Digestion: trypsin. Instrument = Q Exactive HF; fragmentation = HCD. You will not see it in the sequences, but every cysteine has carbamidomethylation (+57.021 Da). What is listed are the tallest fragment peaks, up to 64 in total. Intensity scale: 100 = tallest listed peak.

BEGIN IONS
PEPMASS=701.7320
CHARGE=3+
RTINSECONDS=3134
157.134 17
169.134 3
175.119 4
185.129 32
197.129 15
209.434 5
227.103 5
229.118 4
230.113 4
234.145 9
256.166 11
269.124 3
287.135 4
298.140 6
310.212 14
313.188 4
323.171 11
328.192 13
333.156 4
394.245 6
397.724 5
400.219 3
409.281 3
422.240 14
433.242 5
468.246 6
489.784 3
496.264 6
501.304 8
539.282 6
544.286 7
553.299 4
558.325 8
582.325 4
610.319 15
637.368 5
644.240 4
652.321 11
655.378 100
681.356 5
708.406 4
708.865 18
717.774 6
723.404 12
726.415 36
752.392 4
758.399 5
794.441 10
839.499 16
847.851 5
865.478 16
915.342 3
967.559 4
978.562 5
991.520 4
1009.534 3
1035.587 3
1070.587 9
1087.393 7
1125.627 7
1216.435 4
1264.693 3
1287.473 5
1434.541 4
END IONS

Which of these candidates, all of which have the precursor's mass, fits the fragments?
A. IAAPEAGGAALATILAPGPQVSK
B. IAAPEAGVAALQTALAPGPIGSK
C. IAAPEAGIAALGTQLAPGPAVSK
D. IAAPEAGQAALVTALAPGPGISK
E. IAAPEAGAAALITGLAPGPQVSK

It is C, IAAPEAGIAALGTQLAPGPAVSK.

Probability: 99%
Peak labels:
  655.378 y7
  726.415 y8
  185.129 b2
  157.134 a2
  865.478 b10
  839.499 y9
  610.319 b7
  422.240 PGPAV internal
  328.192 y7++
  723.404 b8
  256.166 b3
  323.171 APGP internal
  794.441 b9
  234.145 y2
  558.325 y6
  501.304 y5
  1125.627 y12
  298.140 APE internal
  539.282 PEAGIA internal
  468.246 PEAGI internal
  978.562 b11
  227.103 PE internal
  637.368 y7-H2O
  230.113 TQ internal
  708.406 y8-H2O
  287.135 GTQ internal
  967.559 y10
  313.188 QLA internal
  553.299 b6
  582.325 a7
  1035.587 b12
  400.219 LGTQ internal
  269.124 GTQ-H2O internal
  1264.693 b14